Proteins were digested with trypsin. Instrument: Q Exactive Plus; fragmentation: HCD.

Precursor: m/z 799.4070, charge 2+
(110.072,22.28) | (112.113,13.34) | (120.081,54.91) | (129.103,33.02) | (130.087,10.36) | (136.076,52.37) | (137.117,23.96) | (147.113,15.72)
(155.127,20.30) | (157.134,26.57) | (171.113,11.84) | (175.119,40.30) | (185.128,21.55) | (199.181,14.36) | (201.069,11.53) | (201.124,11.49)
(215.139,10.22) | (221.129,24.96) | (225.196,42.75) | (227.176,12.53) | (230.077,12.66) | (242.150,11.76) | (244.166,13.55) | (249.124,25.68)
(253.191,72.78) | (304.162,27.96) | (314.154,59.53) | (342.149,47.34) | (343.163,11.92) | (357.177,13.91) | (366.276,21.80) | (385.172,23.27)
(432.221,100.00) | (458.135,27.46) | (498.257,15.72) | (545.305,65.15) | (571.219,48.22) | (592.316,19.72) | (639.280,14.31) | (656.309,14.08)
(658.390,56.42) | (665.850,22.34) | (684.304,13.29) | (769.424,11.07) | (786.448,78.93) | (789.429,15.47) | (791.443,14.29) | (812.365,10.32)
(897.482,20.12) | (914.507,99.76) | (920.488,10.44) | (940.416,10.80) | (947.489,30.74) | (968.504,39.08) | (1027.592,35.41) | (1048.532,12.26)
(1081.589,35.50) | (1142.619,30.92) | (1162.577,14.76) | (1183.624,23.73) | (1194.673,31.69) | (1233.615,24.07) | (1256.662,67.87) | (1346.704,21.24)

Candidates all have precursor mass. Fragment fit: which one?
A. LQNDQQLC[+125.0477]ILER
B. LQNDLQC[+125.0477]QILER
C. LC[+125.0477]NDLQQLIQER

LC[+125.0477]NDLQQLIQER, listed as C. Tally of matched b and y ions: 3 for A, 5 for B and 15 for C.

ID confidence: confident
Fragment assignments: y1 (175.119), internal LI-CO (199.181), internal LI (227.176), internal ND (230.077), internal LQ (242.150), y2 (304.162), a2 (314.154), b2 (342.149), internal NDL (343.163), internal DLQ (357.177), y3 (432.221), internal C[+125.0477]ND (458.135), y4 (545.305), b4 (571.219), a5 (656.309), y5 (658.390), b5 (684.304), y6-NH3 (769.424), y6 (786.448), b6 (812.365), y7-NH3 (897.482), y7 (914.507), b7 (940.416), y8 (1027.592), y9 (1142.619), y10 (1256.662)